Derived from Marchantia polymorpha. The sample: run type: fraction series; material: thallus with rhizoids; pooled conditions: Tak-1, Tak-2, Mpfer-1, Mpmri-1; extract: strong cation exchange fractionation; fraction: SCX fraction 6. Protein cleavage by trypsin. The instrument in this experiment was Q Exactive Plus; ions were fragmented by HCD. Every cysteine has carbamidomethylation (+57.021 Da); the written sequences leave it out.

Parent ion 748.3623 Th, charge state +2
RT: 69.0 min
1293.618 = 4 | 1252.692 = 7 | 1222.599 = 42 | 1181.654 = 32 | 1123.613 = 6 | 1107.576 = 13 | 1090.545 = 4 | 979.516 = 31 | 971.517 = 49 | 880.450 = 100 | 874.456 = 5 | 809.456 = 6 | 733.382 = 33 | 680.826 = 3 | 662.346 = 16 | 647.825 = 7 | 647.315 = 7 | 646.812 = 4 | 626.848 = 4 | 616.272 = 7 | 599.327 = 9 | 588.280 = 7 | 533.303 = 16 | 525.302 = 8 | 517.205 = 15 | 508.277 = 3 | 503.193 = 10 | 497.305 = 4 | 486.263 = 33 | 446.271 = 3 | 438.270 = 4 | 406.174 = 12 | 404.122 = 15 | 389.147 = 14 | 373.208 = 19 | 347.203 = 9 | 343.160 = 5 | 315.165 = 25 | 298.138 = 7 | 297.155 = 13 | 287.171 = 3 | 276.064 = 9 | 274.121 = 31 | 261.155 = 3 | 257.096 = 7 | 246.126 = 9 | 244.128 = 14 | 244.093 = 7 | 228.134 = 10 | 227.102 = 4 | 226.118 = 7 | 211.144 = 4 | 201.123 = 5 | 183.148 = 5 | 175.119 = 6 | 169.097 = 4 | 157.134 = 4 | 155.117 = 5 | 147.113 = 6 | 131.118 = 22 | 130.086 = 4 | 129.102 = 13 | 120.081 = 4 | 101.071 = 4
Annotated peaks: y1 +R (175.119) | y3 +AT (347.203) | y4 +V (446.271) | y5 +S (533.303) | y6 +E (662.346) | y7 +A (733.382) | y8 +F (880.450) | y9 +V (979.516) | y10 +Q (1107.576) | y11 +D (1222.599) | b2 +LC (274.121) | b3 +D (389.147) | b4 +Q (517.205) | b5 +V (616.272) | y10-NH3 (1090.545) | a2 (246.126) | a5 (588.280) | int QV (228.134) | int DQ (244.093) | int CD (276.064) | int DQV (343.160) | int CDQ (404.122) | int CDQV (503.193) | imm(Q) (101.071) | imm(F) (120.081)
Proposed sequence: LCDQVFAESVATR
Assignment confidence: 99%
Theoretical neutral mass: 1494.7137 Da; Error: -2.4 ppm; Intensity explained: 52%; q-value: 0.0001; Observed mass: 1494.710 Da; Order taken from the database: L1-C2, A11-T12
Likely also present: DKAPLPPGSFIPEK/2 at m/z 748.41, with y1 (147.113) | b2 (244.128) | b3 (315.165) | y3 (373.208) | b5 (525.302) | y9 (971.517) | b11 (1123.613) | y11 (1181.654) | y12 (1252.692)